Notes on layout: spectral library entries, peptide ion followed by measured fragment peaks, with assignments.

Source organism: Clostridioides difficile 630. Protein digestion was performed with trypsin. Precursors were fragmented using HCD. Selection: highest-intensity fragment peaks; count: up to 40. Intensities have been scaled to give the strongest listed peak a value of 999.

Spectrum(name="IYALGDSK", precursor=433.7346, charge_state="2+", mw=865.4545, ms2=[(112.809, 32), (119.049, 44), (120.081, 33), (129.102, 153, "y(1)-H2O"), (130.086, 67, "y(1)-NH3"), (136.076, 999, "imm(Y)"), (141.102, 35), (147.113, 54, "y(1)"), (149.024, 43), (157.084, 41), (157.133, 57, "int(AL-CO)"), (171.113, 35, "int(LG)"), (175.120, 48), (185.129, 173, "int(AL)"), (198.124, 39), (208.953, 368), (210.950, 581), (212.948, 63), (216.134, 36, "y(2)-H2O"), (234.145, 442, "y(2)"), (249.160, 558, "a(2)"), (277.154, 193, "b(2)"), (286.138, 51, "int(LGD)"), (320.920, 48), (322.915, 37), (331.196, 45), (344.975, 58), (349.172, 75, "y(3)"), (349.638, 34), (361.026, 51), (362.027, 54), (363.023, 129), (406.195, 267, "y(4)"), (475.931, 34), (488.309, 37), (519.278, 187, "y(5)"), (555.282, 44), (590.315, 670, "y(6)"), (753.377, 450, "y(7)")])
Reliability: confident

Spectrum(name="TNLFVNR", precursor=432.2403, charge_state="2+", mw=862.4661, ms2=[(113.035, 87), (120.081, 158, "imm(F)"), (129.066, 221), (136.076, 280), (167.055, 76), (171.077, 109), (172.071, 60), (175.119, 270, "y(1)"), (181.061, 79), (188.104, 72, "a(2)"), (198.087, 56, "b(2)-H2O"), (199.071, 116, "b(2)-NH3"), (200.139, 105), (208.953, 213), (210.950, 196), (216.098, 744, "b(2)"), (219.149, 46), (233.165, 61, "int(LF-CO)"), (249.160, 104), (255.108, 53), (261.160, 64, "int(LF)"), (272.135, 169, "y(2)-NH3"), (284.160, 305), (289.162, 177, "y(2)"), (302.170, 47), (312.155, 52, "b(3)-NH3"), (329.182, 86, "b(3)"), (343.161, 48), (359.026, 58), (360.027, 73), (361.026, 355), (371.203, 99, "y(3)-NH3"), (388.230, 843, "y(3)"), (518.272, 66, "y(4)-NH3"), (535.299, 999, "y(4)"), (588.338, 97), (648.383, 789, "y(5)"), (701.419, 48), (745.401, 101, "y(6)-NH3"), (762.424, 109, "y(6)")])
Reliability: confident

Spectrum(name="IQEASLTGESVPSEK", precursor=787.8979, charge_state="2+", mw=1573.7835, ms2=[(123.474, 76), (131.118, 150), (154.789, 75), (167.562, 83), (179.987, 76), (222.870, 78), (225.122, 85, "b(2)-NH3"), (242.150, 478, "b(2)"), (244.407, 70), (329.147, 84, "int(QEA)"), (371.189, 125, "b(3)"), (377.621, 77), (387.151, 81), (421.672, 81), (442.226, 95, "b(4)"), (460.241, 999, "y(4)"), (625.335, 88), (646.339, 76, "y(6)"), (832.398, 167, "y(8)"), (865.610, 79), (919.752, 89), (933.455, 178, "y(9)"), (1134.581, 106), (1330.716, 101), (1334.641, 433)])
Reliability: confident

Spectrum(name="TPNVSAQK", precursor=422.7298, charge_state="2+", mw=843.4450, ms2=[(101.071, 126, "imm(Q)"), (120.081, 78), (129.102, 503, "y(1)-H2O"), (130.086, 250, "y(1)-NH3"), (147.113, 314, "y(1)"), (153.102, 70), (167.082, 71), (171.113, 446, "a(2)"), (173.128, 445), (181.097, 64, "b(2)-H2O"), (184.108, 91, "int(PN-CO)"), (186.124, 200, "int(NV-CO)"), (199.108, 289, "b(2)"), (212.103, 557, "int(PN)"), (214.118, 137, "int(NV)"), (240.134, 183), (257.161, 114, "y(2)-H2O"), (258.144, 249, "y(2)-NH3"), (275.172, 212, "y(2)"), (287.137, 78, "int(SAQ)"), (295.140, 62, "b(3)-H2O"), (306.654, 84), (311.171, 240, "int(PNV)"), (313.150, 94, "b(3)"), (346.209, 200, "y(3)"), (354.177, 68), (363.693, 266, "y(7)-NH3++"), (372.206, 999, "y(7)++"), (384.224, 114, "a(4)"), (412.218, 97, "b(4)"), (433.241, 711, "y(4)"), (486.266, 63), (532.309, 465, "y(5)"), (542.292, 97), (552.281, 84, "b(6)-H2O"), (587.297, 63), (629.327, 167, "y(6)-NH3"), (644.311, 470), (646.352, 927, "y(6)"), (743.404, 260, "y(7)")])
Reliability: confident